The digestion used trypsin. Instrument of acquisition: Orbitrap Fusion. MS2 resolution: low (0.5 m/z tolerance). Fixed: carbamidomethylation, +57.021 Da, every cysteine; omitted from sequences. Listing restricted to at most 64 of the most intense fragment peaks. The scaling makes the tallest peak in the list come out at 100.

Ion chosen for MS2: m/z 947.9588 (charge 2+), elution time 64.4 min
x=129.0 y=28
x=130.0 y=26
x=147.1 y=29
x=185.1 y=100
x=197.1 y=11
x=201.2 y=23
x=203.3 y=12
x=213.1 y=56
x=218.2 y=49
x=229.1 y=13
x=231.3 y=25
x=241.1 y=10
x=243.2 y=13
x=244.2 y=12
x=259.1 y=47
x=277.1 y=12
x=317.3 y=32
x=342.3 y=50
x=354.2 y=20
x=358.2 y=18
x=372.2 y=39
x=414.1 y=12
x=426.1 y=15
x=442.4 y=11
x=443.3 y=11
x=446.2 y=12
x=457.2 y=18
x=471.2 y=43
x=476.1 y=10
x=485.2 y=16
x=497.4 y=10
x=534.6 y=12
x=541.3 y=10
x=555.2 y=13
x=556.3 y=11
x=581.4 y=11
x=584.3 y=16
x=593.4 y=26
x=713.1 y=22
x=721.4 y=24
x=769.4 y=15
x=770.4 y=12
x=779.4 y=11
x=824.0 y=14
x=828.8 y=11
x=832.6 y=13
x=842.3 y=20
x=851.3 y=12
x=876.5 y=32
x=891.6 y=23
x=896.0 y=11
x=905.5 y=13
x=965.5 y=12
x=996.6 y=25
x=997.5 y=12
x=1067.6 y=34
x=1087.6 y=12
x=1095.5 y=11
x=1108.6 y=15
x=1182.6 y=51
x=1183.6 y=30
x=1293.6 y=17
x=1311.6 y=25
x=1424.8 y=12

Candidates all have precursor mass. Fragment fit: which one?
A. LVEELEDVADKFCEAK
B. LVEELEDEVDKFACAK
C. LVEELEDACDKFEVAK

Select C (LVEELEDACDKFEVAK).

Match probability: 99%
Matched peaks:
185.1: a2
213.1: b2
1182.6: y10
342.3: b3
218.2: y2
471.2: b4
1067.6: y9
317.3: y3
1183.6: y10 isotope
147.1: y1
593.4: y5
1311.6: y11
996.6: y8
721.4: y6
201.2: y2-NH3
891.6: y15++
713.1: y12++
1293.6: y11-H2O
584.3: b5
1424.8: y12
997.5: y8 isotope
446.2: y4
534.6: y9++